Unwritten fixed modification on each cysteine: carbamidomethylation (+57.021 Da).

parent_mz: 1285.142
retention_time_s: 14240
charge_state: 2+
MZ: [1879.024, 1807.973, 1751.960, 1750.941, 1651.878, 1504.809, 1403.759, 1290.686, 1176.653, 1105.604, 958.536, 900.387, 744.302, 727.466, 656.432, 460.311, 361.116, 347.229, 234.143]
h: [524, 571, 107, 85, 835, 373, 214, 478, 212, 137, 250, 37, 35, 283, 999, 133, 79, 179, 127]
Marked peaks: 234.143 = y2, 347.229 = y3, 361.116 = b3, 460.311 = y4, 656.432 = y6, 727.466 = y7, 744.302 = b8-H2O, 900.387 = b10-H2O, 958.536 = y9, 1105.604 = y10, 1176.653 = y11, 1290.686 = y12, 1403.759 = y13, 1504.809 = y14, 1651.878 = y15, 1750.941 = y16, 1807.973 = y17, 1879.024 = y18
Peptide matches:
1. CAEGSSVAGVFTLNAFCAAPVILSK 99%
PTMs: only the fixed ones
Molecular formula: C113H181N29O35S2
Calculated monoisotopic mass: 2568.2716 Da
Bonds covered: 16 of 24
Source protein: Arginine biosynthesis bifunctional protein ArgJ (argJ, P59612)
Position in protein: 39-63
Protein's organism: Pseudomonas putida
Order not fixed by the main ion series: C1-E3, G4-V7, C17-A18, P20-V21, S24-K25

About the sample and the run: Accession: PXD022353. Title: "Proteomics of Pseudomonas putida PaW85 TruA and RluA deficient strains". The origin of the sample is Pseudomonas putida KT2440. Cells grown in M9 glucose + casamino acids to mid-log (OD580 ~1.0); whole-cell proteome trypsin digested; label-free LC-MS/MS on Agilent 1200 nanoLC with LTQ Orbitrap XL; MaxQuant/Perseus quantification. Proteolytic enzyme: trypsin. Instrument | LTQ Orbitrap XL.